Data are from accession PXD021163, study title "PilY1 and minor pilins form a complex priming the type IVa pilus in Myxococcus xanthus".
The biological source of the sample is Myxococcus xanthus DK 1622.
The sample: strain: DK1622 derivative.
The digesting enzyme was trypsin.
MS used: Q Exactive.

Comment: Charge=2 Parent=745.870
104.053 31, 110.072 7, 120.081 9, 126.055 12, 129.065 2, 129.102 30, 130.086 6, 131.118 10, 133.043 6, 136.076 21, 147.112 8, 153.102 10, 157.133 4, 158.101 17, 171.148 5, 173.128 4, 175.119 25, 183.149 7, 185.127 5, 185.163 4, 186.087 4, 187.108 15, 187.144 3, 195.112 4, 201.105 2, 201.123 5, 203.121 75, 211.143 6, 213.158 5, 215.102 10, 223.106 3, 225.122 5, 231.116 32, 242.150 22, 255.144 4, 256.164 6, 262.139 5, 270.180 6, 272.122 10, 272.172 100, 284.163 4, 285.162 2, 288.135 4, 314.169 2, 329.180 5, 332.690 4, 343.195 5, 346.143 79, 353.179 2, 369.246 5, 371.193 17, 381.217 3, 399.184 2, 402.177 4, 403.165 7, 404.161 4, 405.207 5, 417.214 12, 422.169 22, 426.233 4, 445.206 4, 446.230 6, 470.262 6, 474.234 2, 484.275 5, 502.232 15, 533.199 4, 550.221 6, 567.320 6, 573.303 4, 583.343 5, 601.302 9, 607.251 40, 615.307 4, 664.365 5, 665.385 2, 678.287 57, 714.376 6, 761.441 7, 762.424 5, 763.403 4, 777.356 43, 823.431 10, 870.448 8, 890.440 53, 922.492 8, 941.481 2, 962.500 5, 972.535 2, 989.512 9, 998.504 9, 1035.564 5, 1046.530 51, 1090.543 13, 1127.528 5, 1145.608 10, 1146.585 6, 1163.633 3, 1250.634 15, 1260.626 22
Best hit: MVDVGVLVAGQC[Carbamidomethyl]DK, probability 99%
Modified residues: carbamidomethylation on C12 | Molecular formula: C62H107N17O21S2 | Calculated mass: 1489.7269 Da | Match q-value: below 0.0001 | Species: Myxococcus xanthus | Precursor neutral mass: 1489.725 Da | Residues whose order the peaks leave open: M1-V2, G10-Q11
Assignments: {"imm. M": 104.053, "int AG": 129.065, "y1-H2O": 129.102, "y1-NH3": 130.086, "imm. C(cam)": 133.043, "y1": 147.112, "int VL-CO": 185.163, "int GQ": 186.087, "int VD-CO": 187.108, "a2": 203.121, "int VL": 213.158, "int VD": 215.102, "b2": 231.116, "int VGV": 256.164, "y2": 262.139, "int GVL": 270.180, "int DVG": 272.122, "int VDV": 314.169, "b3": 346.143, "int VDVG": 371.193, "y3-H2O": 404.161, "y3": 422.169, "b5": 502.232, "y4-NH3": 533.199, "y11 2+": 573.303, "b6": 601.302, "y5": 607.251, "y6": 678.287, "y7": 777.356, "y8": 890.440, "y9": 989.512, "y10": 1046.530, "y11": 1145.608, "y12": 1260.626}